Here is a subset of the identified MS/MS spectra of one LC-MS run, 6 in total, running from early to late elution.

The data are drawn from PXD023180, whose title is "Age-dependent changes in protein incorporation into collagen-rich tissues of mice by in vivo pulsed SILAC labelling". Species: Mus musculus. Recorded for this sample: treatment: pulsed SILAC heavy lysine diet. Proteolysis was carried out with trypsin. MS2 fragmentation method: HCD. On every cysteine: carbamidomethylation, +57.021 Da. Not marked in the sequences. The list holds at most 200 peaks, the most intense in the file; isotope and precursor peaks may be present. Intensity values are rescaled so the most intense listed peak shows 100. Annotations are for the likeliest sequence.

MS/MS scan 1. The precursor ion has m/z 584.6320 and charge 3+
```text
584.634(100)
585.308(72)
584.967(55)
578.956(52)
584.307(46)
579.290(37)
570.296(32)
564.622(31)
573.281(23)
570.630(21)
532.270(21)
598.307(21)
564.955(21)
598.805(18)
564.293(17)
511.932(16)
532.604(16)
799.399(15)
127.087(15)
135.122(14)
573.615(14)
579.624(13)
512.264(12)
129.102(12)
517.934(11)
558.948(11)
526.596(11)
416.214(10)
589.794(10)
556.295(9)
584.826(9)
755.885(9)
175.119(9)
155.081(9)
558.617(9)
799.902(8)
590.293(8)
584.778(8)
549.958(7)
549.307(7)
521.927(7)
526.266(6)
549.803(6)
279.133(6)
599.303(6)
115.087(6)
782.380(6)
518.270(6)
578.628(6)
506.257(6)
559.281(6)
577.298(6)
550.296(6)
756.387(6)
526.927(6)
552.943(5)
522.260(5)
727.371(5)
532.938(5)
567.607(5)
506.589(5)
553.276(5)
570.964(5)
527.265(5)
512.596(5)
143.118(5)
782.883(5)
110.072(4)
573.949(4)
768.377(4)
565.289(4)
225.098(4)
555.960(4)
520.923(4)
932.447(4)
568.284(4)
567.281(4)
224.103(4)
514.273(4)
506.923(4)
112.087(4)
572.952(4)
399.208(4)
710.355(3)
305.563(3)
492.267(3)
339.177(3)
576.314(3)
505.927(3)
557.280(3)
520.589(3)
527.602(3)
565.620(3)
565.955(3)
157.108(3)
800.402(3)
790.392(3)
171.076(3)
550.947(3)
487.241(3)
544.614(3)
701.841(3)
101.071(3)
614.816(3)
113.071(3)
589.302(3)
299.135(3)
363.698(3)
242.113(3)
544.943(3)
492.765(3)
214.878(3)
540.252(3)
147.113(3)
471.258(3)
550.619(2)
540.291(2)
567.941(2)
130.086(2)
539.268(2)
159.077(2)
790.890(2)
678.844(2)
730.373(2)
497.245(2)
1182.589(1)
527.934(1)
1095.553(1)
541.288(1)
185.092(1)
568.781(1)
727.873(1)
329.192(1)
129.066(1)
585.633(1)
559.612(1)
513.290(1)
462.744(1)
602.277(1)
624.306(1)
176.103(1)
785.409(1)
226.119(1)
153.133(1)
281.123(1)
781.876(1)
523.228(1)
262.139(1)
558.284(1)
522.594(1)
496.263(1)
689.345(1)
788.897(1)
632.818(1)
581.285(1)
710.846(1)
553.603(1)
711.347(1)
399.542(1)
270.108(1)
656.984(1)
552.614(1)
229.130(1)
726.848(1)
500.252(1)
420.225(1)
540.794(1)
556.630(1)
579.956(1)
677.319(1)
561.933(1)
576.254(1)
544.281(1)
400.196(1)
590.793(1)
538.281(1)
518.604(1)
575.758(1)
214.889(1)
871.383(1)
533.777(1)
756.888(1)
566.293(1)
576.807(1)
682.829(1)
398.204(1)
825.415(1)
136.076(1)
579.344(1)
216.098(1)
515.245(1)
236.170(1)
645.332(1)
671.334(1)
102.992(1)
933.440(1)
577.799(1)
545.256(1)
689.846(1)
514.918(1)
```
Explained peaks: y1 +K 147.113, y2 +D 262.139, y4 +PG 416.214, y5 +E 545.256, y6 +G 602.277, y7 +K 730.373, y12(2+) 614.816, y13(2+) +Q 678.844, y14(2+) +P 727.371, y15(2+) +G 755.885, y16(2+) +S 799.399, y17(3+) +P 565.620, b2 +GP 155.081, b3 +S 242.113, b4 +G 299.135, y1-H2O 129.102, y1-NH3 130.086, y4-H2O 398.204, y11-H2O(2+) 577.298, y16-H2O(2+) 790.392, b3-H2O 224.103, b4-H2O 281.123, b8-NH3 677.319, a2 127.087, parent-H2O(3+) 578.628, parent-NH3(3+) 578.956, int. PGD 270.108, immonium Q 101.071, immonium R-NH3 112.087, y17(3+) isotope 565.955, y17(3+) 2nd isotope 566.293, y11-H2O(2+) isotope 577.799, parent-NH3(3+) isotope 579.290, parent-NH3(3+) 2nd isotope 579.624, parent-NH3(3+) 3rd isotope 579.956, y14(2+) isotope 727.873, y15(2+) isotope 756.387, y15(2+) 2nd isotope 756.888, y16-H2O(2+) isotope 790.890, y16(2+) isotope 799.902, y16(2+) 2nd isotope 800.402
Possible sequences:
- GPSGPQGIRGDKGEPGDK, probable
Mods: none
Error: +8.2 ppm
Protein: Collagen alpha-2(I) chain (Col1a2, Q01149)
Protein positions: 1003-1020

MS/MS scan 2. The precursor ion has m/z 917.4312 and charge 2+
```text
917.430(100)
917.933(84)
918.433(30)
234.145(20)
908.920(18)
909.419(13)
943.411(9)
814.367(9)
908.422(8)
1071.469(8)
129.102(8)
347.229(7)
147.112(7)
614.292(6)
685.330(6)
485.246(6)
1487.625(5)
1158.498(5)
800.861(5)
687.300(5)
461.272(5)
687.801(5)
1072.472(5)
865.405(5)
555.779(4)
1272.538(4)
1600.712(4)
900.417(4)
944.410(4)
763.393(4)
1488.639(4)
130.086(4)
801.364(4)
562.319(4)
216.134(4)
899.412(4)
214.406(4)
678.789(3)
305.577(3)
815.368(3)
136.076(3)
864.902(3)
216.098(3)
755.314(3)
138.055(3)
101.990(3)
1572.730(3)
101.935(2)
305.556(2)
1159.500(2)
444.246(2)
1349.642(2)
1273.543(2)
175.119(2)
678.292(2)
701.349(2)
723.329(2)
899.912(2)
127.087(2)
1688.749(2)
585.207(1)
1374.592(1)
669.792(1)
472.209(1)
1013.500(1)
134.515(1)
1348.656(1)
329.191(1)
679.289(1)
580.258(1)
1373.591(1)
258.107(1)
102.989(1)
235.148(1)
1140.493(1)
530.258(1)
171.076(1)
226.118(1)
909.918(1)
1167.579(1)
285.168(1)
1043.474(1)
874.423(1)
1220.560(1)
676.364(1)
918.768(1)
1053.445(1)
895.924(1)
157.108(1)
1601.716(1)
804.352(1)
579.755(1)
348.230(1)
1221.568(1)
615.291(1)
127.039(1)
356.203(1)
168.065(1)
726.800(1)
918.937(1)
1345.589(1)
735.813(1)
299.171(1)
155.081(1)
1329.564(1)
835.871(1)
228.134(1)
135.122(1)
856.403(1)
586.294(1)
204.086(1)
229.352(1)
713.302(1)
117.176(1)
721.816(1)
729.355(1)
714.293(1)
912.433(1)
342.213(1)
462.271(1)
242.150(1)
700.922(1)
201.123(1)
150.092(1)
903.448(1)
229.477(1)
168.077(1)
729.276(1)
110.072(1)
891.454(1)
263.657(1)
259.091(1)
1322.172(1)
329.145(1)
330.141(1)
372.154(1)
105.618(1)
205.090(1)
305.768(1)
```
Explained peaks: y1 +K 147.112, y2 +S 234.145, y3 +L 347.229, y4 +N 461.272, y5 +T 562.319, y6 +N 676.364, y7 +S 763.393, y8 +Q 891.454, b2 +RQ 285.168, b3 +A 356.203, b4 +E 485.246, b5 +E 614.292, b6 +A 685.330, b7 +E 814.367, b8 +E 943.411, b8(2+) 472.209, b9 +Q 1071.469, b10 +S 1158.498, b10(2+) 579.755, b11 +N 1272.538, b12 +T 1373.591, b12(2+) 687.300, b13 +N 1487.625, b14 +L 1600.712, b14(2+) 800.861, y1-H2O 129.102, y1-NH3 130.086, y2-H2O 216.134, y4-NH3 444.246, y8-NH3 874.423, b10-H2O 1140.493, b12-H2O(2+) 678.292, b12-NH3(2+) 678.789, b13-NH3(2+) 735.813, b15-NH3(2+) 835.871, a5 586.294, a9 1043.474, a12 1345.589, a14 1572.730, parent-H2O(2+) 908.422, parent-NH3(2+) 908.920, parent(2+) 917.430, int. LS 201.123, int. QS 216.098, int. NL 228.134, int. EQ 258.107, int. EE 259.091, int. QAE 329.145, int. QSN 330.141, y2 isotope 235.148, y3 isotope 348.230, y4 isotope 462.271, b10(2+) isotope 580.258, b5 isotope 615.291, b12-NH3(2+) isotope 679.289, b12(2+) isotope 687.801, b14(2+) isotope 801.364, b7 isotope 815.368, parent-NH3(2+) isotope 909.419, parent-NH3(2+) 2nd isotope 909.918, parent(2+) isotope 917.933, parent(2+) 2nd isotope 918.433, parent(2+) 3rd isotope 918.937, b8 isotope 944.410, b9 isotope 1072.472, b10 isotope 1159.500, b11 isotope 1273.543, b12 isotope 1374.592, b13 isotope 1488.639, b14 isotope 1601.716
Possible sequences:
- RQAEEAEEQSNTNLSK, secure
Mods: none
Error: -1.2 ppm
Protein: Myosin-2 (Myh2, G3UW82)
Protein positions: 1887-1902

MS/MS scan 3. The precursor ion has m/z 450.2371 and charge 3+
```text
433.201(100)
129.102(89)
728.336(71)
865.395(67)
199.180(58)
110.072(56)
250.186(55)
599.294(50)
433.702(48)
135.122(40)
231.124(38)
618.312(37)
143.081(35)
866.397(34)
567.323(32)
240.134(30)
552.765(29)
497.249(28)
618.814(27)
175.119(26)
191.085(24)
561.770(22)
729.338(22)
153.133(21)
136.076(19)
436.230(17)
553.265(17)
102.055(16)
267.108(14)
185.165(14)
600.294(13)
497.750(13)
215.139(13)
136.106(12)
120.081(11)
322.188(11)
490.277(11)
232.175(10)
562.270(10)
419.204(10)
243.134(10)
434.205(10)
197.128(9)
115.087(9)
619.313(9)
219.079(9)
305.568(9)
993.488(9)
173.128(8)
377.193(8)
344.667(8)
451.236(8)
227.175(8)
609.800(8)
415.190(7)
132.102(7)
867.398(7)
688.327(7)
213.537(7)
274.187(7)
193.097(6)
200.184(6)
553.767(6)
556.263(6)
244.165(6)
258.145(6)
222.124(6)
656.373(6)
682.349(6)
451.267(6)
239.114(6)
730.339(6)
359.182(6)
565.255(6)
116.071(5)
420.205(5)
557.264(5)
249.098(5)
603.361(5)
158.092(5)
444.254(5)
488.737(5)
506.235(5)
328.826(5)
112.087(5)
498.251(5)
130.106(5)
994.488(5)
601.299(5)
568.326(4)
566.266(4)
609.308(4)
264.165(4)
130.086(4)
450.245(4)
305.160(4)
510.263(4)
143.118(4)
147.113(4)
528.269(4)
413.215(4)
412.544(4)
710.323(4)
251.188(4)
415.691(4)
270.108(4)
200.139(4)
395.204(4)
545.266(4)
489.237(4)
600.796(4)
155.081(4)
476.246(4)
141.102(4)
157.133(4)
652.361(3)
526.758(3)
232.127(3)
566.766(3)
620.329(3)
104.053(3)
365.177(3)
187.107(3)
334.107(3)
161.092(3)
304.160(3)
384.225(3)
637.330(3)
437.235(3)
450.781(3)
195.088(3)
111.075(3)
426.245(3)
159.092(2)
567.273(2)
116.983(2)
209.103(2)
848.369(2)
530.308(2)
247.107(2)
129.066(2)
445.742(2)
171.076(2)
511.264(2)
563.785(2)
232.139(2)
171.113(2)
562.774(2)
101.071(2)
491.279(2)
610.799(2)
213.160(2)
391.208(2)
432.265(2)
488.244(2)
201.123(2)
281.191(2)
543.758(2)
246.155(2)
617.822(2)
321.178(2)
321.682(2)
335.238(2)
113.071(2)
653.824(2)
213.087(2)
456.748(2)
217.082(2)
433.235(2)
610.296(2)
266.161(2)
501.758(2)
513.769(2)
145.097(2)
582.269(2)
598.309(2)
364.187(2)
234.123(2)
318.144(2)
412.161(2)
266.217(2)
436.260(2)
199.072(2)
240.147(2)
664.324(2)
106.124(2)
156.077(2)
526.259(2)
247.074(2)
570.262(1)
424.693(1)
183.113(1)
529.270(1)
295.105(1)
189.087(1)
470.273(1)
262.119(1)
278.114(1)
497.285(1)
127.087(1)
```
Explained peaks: y1 +R 175.119, y2 +F 322.188, y3 +N 436.230, y4 +Y 599.294, y5 +E 728.336, y6 +H 865.395, y6(2+) 433.201, y7 +K 993.488, y7(2+) 497.249, y8(2+) +E 561.770, y9(2+) +L 618.312, y9(3+) 412.544, b2 +LL 227.175, y1-NH3 158.092, y2-NH3 305.160, y3-NH3 419.204, y4-NH3 582.269, y5-H2O 710.323, y6-NH3 848.369, y6-NH3(2+) 424.693, y7-H2O(2+) 488.244, y7-NH3(2+) 488.737, y8-H2O(2+) 552.765, y9-H2O(2+) 609.308, y9-NH3(2+) 609.800, b5-H2O 603.361, a2 199.180, int. LE-CO 215.139, int. NF-CO 234.123, int. HE-CO 239.114, int. EK-H2O 240.134, int. LE 243.134, int. HE-H2O 249.098, int. EK 258.145, int. NF 262.119, int. KH 266.161, int. HE 267.108, int. YN 278.114, int. EKH-H2O 377.193, int. EKH 395.204, immonium E 102.055, immonium H 110.072, immonium R-NH3 112.087, immonium F 120.081, immonium Y 136.076, immonium H isotope 111.075, a2 isotope 200.184, y3-NH3 isotope 420.205, y6(2+) isotope 433.702, y6(2+) 2nd isotope 434.205, y3 isotope 437.235, y7-NH3(2+) isotope 489.237, y7(2+) isotope 497.750, y7(2+) 2nd isotope 498.251, y8-H2O(2+) isotope 553.265, y8-H2O(2+) 2nd isotope 553.767, y8(2+) isotope 562.270, y8(2+) 2nd isotope 562.774, y4 isotope 600.294, y4 2nd isotope 601.299, y9-NH3(2+) isotope 610.296, y9-NH3(2+) 2nd isotope 610.799, y9(2+) isotope 618.814, y9(2+) 2nd isotope 619.313, y5 isotope 729.338, y5 2nd isotope 730.339, y6 isotope 866.397, y6 2nd isotope 867.398, y7 isotope 994.488
Possible sequences:
- LLEKHEYNFR, secure
Mods: none
Error: -3.0 ppm

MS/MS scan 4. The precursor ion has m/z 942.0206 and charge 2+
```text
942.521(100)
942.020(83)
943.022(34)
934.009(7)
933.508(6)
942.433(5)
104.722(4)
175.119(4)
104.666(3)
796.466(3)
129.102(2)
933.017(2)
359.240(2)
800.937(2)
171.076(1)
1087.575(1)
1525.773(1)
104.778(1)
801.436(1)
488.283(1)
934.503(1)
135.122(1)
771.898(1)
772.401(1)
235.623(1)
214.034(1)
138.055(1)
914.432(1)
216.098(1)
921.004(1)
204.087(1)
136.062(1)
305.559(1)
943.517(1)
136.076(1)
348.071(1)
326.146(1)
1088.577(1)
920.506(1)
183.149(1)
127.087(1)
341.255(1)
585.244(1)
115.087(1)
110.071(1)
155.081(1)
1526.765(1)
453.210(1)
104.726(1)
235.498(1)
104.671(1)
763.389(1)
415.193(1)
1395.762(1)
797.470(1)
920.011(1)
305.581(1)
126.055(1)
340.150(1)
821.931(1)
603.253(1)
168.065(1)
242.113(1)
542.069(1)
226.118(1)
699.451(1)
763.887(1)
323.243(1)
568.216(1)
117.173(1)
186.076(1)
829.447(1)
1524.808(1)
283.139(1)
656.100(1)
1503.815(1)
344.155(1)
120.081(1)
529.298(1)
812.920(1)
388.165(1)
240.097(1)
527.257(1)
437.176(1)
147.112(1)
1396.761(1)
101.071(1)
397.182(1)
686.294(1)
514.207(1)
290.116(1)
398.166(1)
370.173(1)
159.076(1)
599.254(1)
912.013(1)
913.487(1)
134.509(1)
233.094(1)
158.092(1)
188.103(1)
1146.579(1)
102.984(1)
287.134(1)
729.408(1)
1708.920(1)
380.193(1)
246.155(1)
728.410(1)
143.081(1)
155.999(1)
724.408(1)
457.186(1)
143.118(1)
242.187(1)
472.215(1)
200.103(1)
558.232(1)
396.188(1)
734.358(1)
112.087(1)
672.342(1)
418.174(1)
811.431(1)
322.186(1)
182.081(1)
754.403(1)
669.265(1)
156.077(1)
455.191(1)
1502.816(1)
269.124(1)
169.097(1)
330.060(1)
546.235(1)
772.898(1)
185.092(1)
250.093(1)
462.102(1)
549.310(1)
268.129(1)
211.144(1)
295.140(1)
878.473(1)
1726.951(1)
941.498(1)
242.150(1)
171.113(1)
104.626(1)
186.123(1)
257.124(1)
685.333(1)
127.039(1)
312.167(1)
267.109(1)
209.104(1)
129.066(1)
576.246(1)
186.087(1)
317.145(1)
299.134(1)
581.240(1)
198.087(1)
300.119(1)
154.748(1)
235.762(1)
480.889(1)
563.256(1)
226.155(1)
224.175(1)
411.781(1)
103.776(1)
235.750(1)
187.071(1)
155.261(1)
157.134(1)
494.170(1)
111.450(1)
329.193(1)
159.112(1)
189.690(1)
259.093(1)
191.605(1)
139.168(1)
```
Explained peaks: y1 +R 175.119, y2 +A 246.155, y3 +L 359.240, y4 +E 488.283, y9 1087.575, y13(2+) 771.898, b2 +KL 242.187, b3 +V 341.255, b7 796.466, b12 1395.762, b13 +E 1524.808, b15 +LA 1708.920, y1-NH3 158.092, y13-NH3 1525.773, y13-NH3(2+) 763.389, y14-NH3(2+) 812.920, b2-H2O 224.175, b3-H2O 323.243, parent-H2O(2+) 933.017, parent-NH3(2+) 933.508, parent(2+) 942.020, immonium Q 101.071, immonium R-NH3 112.087, y13-NH3(2+) isotope 763.887, y13(2+) isotope 772.401, y13(2+) 2nd isotope 772.898, b7 isotope 797.470, parent-NH3(2+) isotope 934.009, parent-NH3(2+) 2nd isotope 934.503, parent(2+) isotope 942.521, parent(2+) 2nd isotope 943.022, parent(2+) 3rd isotope 943.517, y9 isotope 1088.577, b12 isotope 1396.761, y13-NH3 isotope 1526.765
Possible sequences:
- KLVPSRDQTLQEELAR, probable
Mods: none
Error: -0.3 ppm
Protein: Alpha-actinin-3 (Actn3, O88990)
Protein positions: 622-637

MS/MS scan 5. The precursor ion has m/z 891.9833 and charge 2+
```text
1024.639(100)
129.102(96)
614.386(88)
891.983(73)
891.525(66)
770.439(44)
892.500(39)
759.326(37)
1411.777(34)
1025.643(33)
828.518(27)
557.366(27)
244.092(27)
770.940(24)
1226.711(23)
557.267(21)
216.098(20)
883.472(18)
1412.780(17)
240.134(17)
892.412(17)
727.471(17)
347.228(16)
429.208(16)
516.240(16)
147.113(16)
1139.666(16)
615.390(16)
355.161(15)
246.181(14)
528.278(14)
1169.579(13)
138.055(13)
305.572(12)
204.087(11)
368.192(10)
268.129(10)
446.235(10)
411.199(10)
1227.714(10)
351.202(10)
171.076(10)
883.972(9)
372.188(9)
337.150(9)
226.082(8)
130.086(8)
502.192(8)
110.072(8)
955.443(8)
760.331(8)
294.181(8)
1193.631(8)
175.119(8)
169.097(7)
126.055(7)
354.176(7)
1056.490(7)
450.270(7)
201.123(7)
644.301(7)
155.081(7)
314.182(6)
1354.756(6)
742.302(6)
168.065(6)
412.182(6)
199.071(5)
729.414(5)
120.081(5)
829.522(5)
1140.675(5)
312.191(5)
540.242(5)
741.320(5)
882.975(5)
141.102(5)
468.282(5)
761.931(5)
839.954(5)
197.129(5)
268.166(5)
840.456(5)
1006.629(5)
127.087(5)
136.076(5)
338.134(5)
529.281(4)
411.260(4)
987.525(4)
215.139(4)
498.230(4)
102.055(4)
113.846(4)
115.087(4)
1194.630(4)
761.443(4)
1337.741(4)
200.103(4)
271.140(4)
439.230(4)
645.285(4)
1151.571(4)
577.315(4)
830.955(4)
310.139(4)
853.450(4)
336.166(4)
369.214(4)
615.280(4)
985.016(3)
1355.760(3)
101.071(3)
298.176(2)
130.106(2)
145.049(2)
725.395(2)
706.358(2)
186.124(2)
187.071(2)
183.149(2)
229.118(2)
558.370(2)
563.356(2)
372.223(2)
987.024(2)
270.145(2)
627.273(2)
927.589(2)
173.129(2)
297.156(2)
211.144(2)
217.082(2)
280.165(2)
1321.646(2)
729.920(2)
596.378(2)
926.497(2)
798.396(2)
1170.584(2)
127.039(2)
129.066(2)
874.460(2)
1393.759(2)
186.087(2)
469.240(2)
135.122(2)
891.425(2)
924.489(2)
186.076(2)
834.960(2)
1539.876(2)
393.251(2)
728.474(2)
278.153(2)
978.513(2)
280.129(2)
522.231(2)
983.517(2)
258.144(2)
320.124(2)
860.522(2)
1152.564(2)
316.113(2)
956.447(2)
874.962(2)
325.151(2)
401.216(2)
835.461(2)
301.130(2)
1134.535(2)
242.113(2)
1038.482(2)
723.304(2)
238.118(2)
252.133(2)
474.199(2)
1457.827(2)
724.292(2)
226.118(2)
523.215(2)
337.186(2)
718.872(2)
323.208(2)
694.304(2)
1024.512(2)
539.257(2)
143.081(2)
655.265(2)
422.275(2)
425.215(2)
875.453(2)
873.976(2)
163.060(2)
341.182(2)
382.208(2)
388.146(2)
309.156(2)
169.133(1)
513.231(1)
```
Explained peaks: y1 +K 147.113, y2 +V 246.181, y3 +T 347.228, y5 +PL 557.366, y6 +G 614.386, y7 +I 727.471, y8 +T 828.518, y9 +V 927.589, y10 +P 1024.639, y11 +D 1139.666, y13 +QS 1354.756, y14 +G 1411.777, y15 +K 1539.876, y15(2+) 770.439, y16(2+) +E 834.960, b2 +NE 244.092, b3 +K 372.188, b4 +G 429.208, b5 +Q 557.267, b6 +S 644.301, b7 +D 759.326, b9 +PV 955.443, b10 +T 1056.490, b11 +I 1169.579, b14(2+) +GPL 718.872, y1-H2O 129.102, y1-NH3 130.086, y6-H2O 596.378, y10-H2O 1006.629, y13-NH3 1337.741, y14-H2O 1393.759, y15-NH3(2+) 761.931, b2-H2O 226.082, b3-H2O 354.176, b3-NH3 355.161, b4-H2O 411.199, b4-NH3 412.182, b5-H2O 539.257, b5-NH3 540.242, b6-NH3 627.273, b7-H2O 741.320, b7-NH3 742.302, b10-H2O 1038.482, b11-H2O 1151.571, a2 216.098, a4 401.216, parent-H2O(2+) 882.975, parent-NH3(2+) 883.472, parent(2+) 891.983, int. GP-CO 127.087, int. GP 155.081, int. PV-CO 169.133, int. VT-CO 173.129, int. PL-CO 183.149, int. GQ 186.087, int. KG 186.124, int. PV 197.129, int. VT 201.123, int. PL 211.144, int. TI 215.139, int. EK-H2O 240.134, int. EK 258.144, int. IGP 268.166, int. PVT-H2O 280.165, int. PLT-H2O 294.181, int. PVT 298.176, int. PLT 312.191, int. KGQ 314.182, int. TIGP 369.214, int. GQSD 388.146, int. PVTI 411.260, int. PVTIG 468.282, immonium Q 101.071, immonium E 102.055, y1-H2O isotope 130.106, y5 isotope 558.370, y6 isotope 615.390, y7 isotope 728.474, b7 isotope 760.331, y15(2+) isotope 770.940, y8 isotope 829.522, y16(2+) isotope 835.461, parent-NH3(2+) isotope 883.972, b9 isotope 956.447, y10 isotope 1025.643, y11 isotope 1140.675, b11 isotope 1170.584, y13 isotope 1355.760, y14 isotope 1412.780
Possible sequences:
- NEKGQSDPVTIGPLTVK, secure
Mods: none
Error: -0.2 ppm
Protein: Titin (Ttn, A2ASS6)
Protein positions: 29328-29344

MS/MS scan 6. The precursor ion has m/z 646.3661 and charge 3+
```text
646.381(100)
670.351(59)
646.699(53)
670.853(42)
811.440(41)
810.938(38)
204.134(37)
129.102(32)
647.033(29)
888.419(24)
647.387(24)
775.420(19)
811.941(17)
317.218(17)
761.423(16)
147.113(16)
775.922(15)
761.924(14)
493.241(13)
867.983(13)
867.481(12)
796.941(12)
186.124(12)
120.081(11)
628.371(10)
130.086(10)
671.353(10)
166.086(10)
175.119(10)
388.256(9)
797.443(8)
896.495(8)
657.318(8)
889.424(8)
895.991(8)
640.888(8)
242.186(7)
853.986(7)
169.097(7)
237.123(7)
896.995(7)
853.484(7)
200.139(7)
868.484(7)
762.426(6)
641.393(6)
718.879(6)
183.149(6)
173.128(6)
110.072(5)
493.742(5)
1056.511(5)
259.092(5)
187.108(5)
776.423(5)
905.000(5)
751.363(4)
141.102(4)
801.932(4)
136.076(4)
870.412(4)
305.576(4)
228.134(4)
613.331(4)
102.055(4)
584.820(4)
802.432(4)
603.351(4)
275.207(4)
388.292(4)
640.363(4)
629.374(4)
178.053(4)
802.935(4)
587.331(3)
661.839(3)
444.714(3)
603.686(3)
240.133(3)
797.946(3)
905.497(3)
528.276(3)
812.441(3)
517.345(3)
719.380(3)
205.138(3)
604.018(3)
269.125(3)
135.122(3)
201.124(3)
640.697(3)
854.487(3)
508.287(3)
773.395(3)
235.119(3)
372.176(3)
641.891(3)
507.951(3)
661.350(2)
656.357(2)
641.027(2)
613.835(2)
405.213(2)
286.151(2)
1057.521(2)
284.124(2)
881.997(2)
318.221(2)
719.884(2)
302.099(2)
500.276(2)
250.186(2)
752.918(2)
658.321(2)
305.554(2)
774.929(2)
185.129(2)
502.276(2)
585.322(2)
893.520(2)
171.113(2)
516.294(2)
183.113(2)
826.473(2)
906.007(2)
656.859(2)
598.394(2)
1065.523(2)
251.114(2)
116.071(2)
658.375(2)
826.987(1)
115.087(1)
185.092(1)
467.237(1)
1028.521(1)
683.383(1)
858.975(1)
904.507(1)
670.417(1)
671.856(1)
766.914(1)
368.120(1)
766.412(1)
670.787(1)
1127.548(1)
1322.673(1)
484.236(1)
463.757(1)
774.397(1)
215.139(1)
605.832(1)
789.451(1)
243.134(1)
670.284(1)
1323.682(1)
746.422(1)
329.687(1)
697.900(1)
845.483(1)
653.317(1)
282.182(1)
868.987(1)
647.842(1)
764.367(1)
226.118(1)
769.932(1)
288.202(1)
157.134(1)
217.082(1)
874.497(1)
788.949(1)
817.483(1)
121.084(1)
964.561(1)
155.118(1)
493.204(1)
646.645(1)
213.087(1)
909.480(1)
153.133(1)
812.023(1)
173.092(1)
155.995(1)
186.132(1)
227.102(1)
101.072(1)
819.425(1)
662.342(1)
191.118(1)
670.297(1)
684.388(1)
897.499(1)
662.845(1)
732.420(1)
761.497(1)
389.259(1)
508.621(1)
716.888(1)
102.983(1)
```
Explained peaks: y1 +K 147.113, y2 +G 204.134, y3 +L 317.218, y4 +A 388.256, y6 +PI 598.394, y12(2+) 640.888, y14(2+) +EE 769.932, y15(2+) +I 826.473, y16(3+) +R 603.351, b2 +ER 286.151, b4 +IE 528.276, b5 +E 657.318, b7(2+) +IR 463.757, b9(2+) +LE 584.820, b10(2+) +G 613.331, b11(2+) +N 670.351, b12(2+) +P 718.879, b13(2+) +I 775.420, b14(2+) +A 810.938, b15(2+) +L 867.481, b16(2+) +G 895.991, y1-H2O 129.102, y1-NH3 130.086, y2-H2O 186.124, y2-NH3 187.108, y14-NH3(2+) 761.423, b2-NH3 269.125, b3-H2O(2+) 191.118, b7-NH3 909.480, b11-NH3 1322.673, b11-H2O(2+) 661.350, b11-NH3(2+) 661.839, b13-H2O(2+) 766.412, b14-H2O(2+) 801.932, b15-NH3(2+) 858.975, a1 102.055, parent-H2O(3+) 640.363, int. IA-CO 157.134, int. LG 171.113, int. IA 185.129, int. IE-CO 215.139, int. IE 243.134, int. EE 259.092, int. PIA 282.182, int. IEE 372.176, y2 isotope 205.138, y3 isotope 318.221, y4 isotope 389.259, b9(2+) isotope 585.322, y16(3+) isotope 603.686, y16(3+) 2nd isotope 604.018, b10(2+) isotope 613.835, parent-H2O(3+) isotope 640.697, parent-H2O(3+) 2nd isotope 641.027, y12(2+) isotope 641.393, y12(2+) 2nd isotope 641.891, b5 isotope 658.321, b11-NH3(2+) isotope 662.342, b11-NH3(2+) 2nd isotope 662.845, b11(2+) isotope 670.853, b11(2+) 2nd isotope 671.353, b11(2+) 3rd isotope 671.856, b12(2+) isotope 719.380, b12(2+) 2nd isotope 719.884, y14-NH3(2+) isotope 761.924, y14-NH3(2+) 2nd isotope 762.426, b13-H2O(2+) isotope 766.914, b13(2+) isotope 775.922, b13(2+) 2nd isotope 776.423, b14-H2O(2+) isotope 802.432, b14-H2O(2+) 2nd isotope 802.935, b14(2+) isotope 811.440, b14(2+) 2nd isotope 811.941, b14(2+) 3rd isotope 812.441, b15(2+) isotope 867.983, b15(2+) 2nd isotope 868.484, b15(2+) 3rd isotope 868.987, b16(2+) isotope 896.495, b16(2+) 2nd isotope 896.995, b16(2+) 3rd isotope 897.499, b11-NH3 isotope 1323.682
Possible sequences:
- ERIEEIRLEGNPIALGK, secure
Mods: none
Error: +1.2 ppm
Protein: Mimecan (Ogn, Q62000)
Protein positions: 265-281